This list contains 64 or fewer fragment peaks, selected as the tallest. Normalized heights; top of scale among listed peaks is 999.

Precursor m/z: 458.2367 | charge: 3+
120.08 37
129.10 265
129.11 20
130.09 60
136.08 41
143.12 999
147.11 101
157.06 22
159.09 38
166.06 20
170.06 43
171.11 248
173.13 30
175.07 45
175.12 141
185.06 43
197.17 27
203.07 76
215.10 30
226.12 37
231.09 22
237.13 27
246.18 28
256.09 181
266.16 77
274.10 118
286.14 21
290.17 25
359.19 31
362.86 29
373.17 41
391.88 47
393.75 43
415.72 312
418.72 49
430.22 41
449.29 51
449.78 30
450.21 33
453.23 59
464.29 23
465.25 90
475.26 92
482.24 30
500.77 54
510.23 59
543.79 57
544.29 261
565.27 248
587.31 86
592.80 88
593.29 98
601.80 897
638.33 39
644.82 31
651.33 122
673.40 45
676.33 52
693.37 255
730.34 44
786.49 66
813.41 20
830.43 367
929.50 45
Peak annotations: 143.12 = a2; 601.80 = y10++; 830.43 = y6; 415.72 = y6++; 544.29 = y9++; 693.37 = y5; 171.11 = b2; 565.27 = y4; 256.09 = internal-N[+0.9840]SA-H2O; 175.12 = y1; 651.33 = y11++; 274.10 = internal-N[+0.9840]SA; 593.29 = y10-NH3++; 465.25 = y7++; 592.80 = y10-H2O++; 266.16 = internal-HK; 203.07 = internal-N[+0.9840]S; 500.77 = y8++; 175.07 = internal-N[+0.9840]S-CO; 929.50 = y7; 185.06 = internal-N[+0.9840]S-H2O; 373.17 = b4; 120.08 = immonium F; 215.10 = internal-VN[+0.9840]; 237.13 = internal-VH; 286.14 = b3; 129.11 = immonium R
Matches:
1) AVN[+0.9840]SAVHKFNER [firm]
Formula: C59H93N19O19
Intensity explained: 73%
Cleavages seen: 9 of 11
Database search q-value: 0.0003
Protein match: Cystatin kininogen-type domain-containing protein (kng1, A0A8P4KQN8)
Taxon: Dicentrarchus labrax
Precursor neutral mass: 1371.688 Da
Order taken from the database: F9-E11

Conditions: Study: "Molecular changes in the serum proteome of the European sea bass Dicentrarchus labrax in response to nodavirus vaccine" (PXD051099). Species: Dicentrarchus labrax. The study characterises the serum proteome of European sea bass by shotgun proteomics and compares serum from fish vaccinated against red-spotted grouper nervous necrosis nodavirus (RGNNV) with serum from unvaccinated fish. Sample conditions: material: blood serum. Proteins were cut into peptides with trypsin. Mass spectrometer used: Orbitrap Exploris 480.